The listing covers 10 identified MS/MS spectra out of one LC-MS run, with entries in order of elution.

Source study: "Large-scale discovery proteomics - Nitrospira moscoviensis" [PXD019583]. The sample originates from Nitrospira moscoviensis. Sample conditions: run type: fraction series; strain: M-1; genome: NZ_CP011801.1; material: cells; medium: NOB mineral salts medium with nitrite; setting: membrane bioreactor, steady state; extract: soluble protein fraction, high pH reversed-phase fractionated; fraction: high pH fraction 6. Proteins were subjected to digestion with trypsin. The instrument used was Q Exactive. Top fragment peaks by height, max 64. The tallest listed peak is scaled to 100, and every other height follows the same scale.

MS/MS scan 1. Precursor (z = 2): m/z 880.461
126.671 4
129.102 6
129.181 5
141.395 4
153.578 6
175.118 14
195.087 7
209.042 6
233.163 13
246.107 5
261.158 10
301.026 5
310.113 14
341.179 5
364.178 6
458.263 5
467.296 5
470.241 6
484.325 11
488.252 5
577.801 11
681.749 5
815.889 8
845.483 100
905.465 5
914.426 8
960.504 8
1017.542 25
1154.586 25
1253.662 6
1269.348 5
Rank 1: LFSSAVHGDPYTPLVR selected as M+1
Estimated probability: 0.99
Fragment annotation: 175.12 = y1, 195.09 = int HG, 233.16 = a2, 246.11 = int SSA, 261.16 = b2, 310.11 = int HGD, 467.30 = y4-NH3, 484.33 = y4, 488.25 = b5-H2O, 577.80 = y10++, 845.48 = y7, 914.43 = b9, 960.50 = y8, 1017.54 = y9, 1154.59 = y10, 1253.66 = y11

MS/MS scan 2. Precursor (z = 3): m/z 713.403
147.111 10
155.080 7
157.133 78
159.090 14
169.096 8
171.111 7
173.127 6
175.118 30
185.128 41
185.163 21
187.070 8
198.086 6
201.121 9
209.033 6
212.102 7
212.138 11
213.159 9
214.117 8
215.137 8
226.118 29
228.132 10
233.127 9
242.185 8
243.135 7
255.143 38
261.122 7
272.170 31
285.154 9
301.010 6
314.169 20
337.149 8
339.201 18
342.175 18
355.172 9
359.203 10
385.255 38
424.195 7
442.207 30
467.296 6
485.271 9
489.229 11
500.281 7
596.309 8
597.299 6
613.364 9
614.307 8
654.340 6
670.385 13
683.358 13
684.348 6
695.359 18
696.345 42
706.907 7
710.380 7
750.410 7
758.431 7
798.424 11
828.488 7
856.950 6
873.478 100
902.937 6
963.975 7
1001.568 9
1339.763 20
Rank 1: AIELNKEPQLKPYIDIPR selected as M+1
Estimated probability: 0.99
Fragment annotation: 157.13 = a2, 175.12 = y1, 185.13 = b2, 215.14 = int IE-CO, 226.12 = int PQ, 228.13 = int LN, 233.13 = int PY-CO, 242.19 = int LK, 243.14 = int IE, 255.14 = y2-NH3, 261.12 = int PY, 272.17 = y2, 314.17 = b3, 339.20 = int PQL, 385.26 = y3, 467.30 = int PQLK, 485.27 = int ELNK, 489.23 = int PYID, 500.28 = y4, 613.36 = y5, 670.39 = y11++, 798.42 = b7, 873.48 = y7, 1001.57 = y8, 1339.76 = y11

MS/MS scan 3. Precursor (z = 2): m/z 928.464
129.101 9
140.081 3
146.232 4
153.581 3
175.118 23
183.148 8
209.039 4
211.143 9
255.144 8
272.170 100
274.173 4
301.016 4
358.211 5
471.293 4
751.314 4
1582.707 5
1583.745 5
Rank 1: LPIFLDNHSTTPMDPR selected as M+2
Estimated probability: 0.85
Fragment annotation: 175.12 = y1, 183.15 = a2, 211.14 = b2, 255.14 = y2-NH3, 272.17 = y2, 358.21 = int PIF, 471.29 = b4

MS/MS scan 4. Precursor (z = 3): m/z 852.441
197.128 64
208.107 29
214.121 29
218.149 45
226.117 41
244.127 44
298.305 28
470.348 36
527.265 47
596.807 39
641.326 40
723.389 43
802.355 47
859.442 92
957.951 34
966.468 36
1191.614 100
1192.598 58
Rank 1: DKNSPVPVPLC(cam)GVPYHAATGYIAK selected as M+1
Estimated probability: 0.90
Fragment annotation: 197.13 = int PV, 218.15 = y2, 226.12 = b2-H2O, 244.13 = b2, 527.27 = int PLC(cam)GV, 641.33 = b6, 723.39 = y7, 859.44 = y16++, 1191.61 = y11

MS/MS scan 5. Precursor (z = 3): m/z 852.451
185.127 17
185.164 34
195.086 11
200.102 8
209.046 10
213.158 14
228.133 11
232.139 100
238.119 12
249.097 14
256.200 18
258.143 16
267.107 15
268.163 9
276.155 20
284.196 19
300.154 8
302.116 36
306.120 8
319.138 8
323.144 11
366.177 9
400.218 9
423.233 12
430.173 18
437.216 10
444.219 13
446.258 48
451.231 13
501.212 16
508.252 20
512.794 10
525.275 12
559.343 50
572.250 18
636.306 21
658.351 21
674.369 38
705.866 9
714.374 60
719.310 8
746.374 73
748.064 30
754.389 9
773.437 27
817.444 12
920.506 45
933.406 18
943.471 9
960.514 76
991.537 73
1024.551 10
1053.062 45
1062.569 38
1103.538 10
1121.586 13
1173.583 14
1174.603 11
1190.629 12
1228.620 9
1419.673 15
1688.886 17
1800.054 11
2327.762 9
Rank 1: ALEHGQPAAGDRPVPLEFLLPN(deam)GR
Estimated probability: 0.90
Fragment annotation: 185.13 = b2, 200.10 = int AAG, 232.14 = y2, 323.14 = int HGQ, 423.23 = a4, 437.22 = int LEHG, 444.22 = y4, 451.23 = b4, 508.25 = b5, 636.31 = b6, 748.06 = y21+++, 817.44 = y7, 943.47 = b18++, 960.51 = y18++, 1024.55 = y19++, 1053.06 = y20++, 1121.59 = y21++

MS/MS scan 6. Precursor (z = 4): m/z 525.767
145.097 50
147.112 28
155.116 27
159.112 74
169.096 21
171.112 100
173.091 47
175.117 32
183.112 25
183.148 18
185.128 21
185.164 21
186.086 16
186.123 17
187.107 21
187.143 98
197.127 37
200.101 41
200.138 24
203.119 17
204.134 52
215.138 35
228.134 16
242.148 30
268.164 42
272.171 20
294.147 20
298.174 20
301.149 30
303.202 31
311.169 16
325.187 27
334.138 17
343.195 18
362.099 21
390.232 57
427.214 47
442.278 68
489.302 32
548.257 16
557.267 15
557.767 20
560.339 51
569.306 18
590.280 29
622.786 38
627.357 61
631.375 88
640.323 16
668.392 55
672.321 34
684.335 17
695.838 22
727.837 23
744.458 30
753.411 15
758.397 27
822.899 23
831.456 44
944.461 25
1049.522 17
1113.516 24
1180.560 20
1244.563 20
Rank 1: GLATITAQVMDDAKDKFM(ox)K selected as M+1
Estimated probability: 0.99
Fragment annotation: 147.11 = y1, 171.11 = b2, 242.15 = b3, 294.15 = y2, 301.15 = int TAQ, 325.19 = b4-H2O, 343.20 = b4, 362.10 = int MDD, 548.26 = y9-H2O++, 557.27 = y9++, 557.77 = y9++ M+1, 569.31 = y4, 622.79 = y10++, 672.32 = y11++, 684.34 = y5, 727.84 = y12-NH3++, 1049.52 = y9-CH4SO, 1113.52 = y9, 1180.56 = y10-CH4SO, 1244.56 = y10

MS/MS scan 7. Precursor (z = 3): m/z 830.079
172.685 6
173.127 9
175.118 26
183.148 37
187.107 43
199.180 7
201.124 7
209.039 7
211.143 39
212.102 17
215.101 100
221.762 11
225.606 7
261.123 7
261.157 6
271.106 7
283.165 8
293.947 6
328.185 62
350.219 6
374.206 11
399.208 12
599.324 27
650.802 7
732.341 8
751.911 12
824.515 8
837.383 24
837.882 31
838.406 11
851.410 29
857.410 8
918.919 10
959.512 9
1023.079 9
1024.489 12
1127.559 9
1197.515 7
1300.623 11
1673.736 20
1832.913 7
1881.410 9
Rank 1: DVLLPLYPNYGDYIHDTVHSR selected as M+1
Estimated probability: 0.90
Fragment annotation: 173.13 = int TV-CO, 175.12 = y1, 183.15 = int LP-CO, 187.11 = a2, 201.12 = int TV, 211.14 = int LP, 212.10 = int PN, 215.10 = b2, 261.12 = int YP, 328.19 = b3, 374.21 = int PLY, 399.21 = y3, 599.32 = y5, 837.38 = y14++, 837.88 = y14++ M+1, 851.41 = y7, 918.92 = y15++, 1127.56 = y9, 1673.74 = y14

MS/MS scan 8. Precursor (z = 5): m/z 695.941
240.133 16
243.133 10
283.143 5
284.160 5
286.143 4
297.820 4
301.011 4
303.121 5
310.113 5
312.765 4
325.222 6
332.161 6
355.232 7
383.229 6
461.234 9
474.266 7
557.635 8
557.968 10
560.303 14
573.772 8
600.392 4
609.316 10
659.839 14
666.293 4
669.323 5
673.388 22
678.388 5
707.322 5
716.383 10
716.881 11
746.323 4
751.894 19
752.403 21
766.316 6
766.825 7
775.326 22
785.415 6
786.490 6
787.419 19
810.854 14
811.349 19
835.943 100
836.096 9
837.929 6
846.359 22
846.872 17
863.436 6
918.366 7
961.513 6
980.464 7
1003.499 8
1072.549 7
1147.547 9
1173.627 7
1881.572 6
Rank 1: N(deam)GHGGGTAQHPGFSWGAAIPAAITPEFVRDEVAR selected as M+1
Estimated probability: 0.90
Fragment annotation: 240.13 = int PAA, 286.14 = y5-H2O++, 310.11 = b3, 383.23 = int AITP, 474.27 = y4, 557.64 = y15+++, 557.97 = y15+++ M+1, 609.32 = y10++, 659.84 = y11++, 716.38 = y12++, 716.88 = y12++ M+1, 751.89 = y13++, 752.40 = y13++ M+1, 766.32 = b16-H2O++, 766.83 = b16-NH3++, 775.33 = b16++, 787.42 = y14++, 810.85 = b17++, 811.35 = b17++ M+1, 835.94 = y15++, 846.36 = b18++, 918.37 = b10

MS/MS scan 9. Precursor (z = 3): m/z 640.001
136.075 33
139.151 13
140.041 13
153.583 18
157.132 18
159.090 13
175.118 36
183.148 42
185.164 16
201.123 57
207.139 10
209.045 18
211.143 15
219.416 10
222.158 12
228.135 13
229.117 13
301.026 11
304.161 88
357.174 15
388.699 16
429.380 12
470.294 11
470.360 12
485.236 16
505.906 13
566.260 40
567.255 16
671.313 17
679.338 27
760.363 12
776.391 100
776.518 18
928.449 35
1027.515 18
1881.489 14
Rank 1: DLQAGWKEVLPLFDER selected as M+2
Estimated probability: 0.99
Fragment annotation: 159.09 = immonium W, 175.12 = y1, 183.15 = int LP-CO, 201.12 = a2, 211.14 = int LP, 229.12 = b2, 304.16 = y2, 357.17 = b3, 388.70 = y6++, 470.29 = int KEVL, 485.24 = b5, 566.26 = y4, 671.31 = b6, 679.34 = y5, 776.39 = y6, 928.45 = b8, 1027.52 = b9

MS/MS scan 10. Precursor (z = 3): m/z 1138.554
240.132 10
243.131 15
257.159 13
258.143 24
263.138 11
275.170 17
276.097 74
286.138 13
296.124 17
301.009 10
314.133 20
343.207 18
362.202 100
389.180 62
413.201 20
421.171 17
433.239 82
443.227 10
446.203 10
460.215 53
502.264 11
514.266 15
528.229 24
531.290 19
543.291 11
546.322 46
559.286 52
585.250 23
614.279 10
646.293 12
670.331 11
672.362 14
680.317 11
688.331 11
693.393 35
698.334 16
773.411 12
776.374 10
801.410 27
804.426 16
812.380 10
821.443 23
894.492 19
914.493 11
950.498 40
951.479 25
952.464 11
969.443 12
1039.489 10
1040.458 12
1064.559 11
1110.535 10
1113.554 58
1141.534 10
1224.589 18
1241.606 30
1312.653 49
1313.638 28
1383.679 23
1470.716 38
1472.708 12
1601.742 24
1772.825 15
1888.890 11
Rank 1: GW(diox)IAVIELSNPSEVDGLMSAAQYEQFLASQK
Estimated probability: 0.90
Fragment annotation: 243.13 = int IE, 257.16 = y2-H2O, 258.14 = y2-NH3, 275.17 = y2, 276.10 = b2, 286.14 = int DGL, 296.12 = int PSE-H2O, 314.13 = int PSE, 362.20 = y3, 389.18 = b3, 413.20 = int PSEV, 421.17 = int QYE, 433.24 = y4, 460.22 = b4, 502.26 = int W(diox)IAV, 528.23 = int PSEVD, 531.29 = a5, 546.32 = y5, 559.29 = b5, 585.25 = int PSEVDG, 672.36 = b6, 693.39 = y6, 773.41 = a7, 801.41 = b7, 804.43 = y7-NH3, 821.44 = y7, 914.49 = b8, 950.50 = y8, 1113.55 = y9, 1141.53 = y21-NH3++, 1224.59 = y10-NH3, 1241.61 = y10, 1312.65 = y11, 1383.68 = y12, 1470.72 = y13, 1601.74 = y14